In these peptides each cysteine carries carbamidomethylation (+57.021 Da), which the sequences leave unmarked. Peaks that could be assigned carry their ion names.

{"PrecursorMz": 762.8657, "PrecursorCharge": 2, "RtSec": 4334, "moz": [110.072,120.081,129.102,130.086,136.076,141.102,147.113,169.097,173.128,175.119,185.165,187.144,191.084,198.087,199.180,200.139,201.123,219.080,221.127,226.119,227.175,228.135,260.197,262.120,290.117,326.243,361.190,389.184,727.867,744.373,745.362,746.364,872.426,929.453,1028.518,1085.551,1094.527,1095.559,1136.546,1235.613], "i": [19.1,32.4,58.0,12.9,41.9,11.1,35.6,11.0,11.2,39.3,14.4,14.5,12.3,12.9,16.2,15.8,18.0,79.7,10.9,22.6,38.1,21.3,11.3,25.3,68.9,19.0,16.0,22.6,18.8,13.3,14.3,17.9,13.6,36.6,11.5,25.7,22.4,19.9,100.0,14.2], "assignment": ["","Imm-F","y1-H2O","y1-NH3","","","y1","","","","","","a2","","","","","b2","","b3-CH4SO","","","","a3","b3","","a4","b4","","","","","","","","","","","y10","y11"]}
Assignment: M[+15.9949]AAVPIEEASFTDK, 90%
Chemical formula: C66H105N15O24S; Mass error: -0.6 ppm; Intensity explained: 49%; Bonds covered: 4 of 13; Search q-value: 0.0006; Observed mass: 1523.717 Da; Order not shown by the fragments: M1-A2, P5-D13
Likely interfering peptide: IIVIGVGGAGNNAVNR, 2+, precursor 762.44. Ions: y1 175.119, b2 227.175, b3 326.243, y7 744.373, y9 872.426, y10 929.453, y11 1028.518

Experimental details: Protein digestion was performed with trypsin.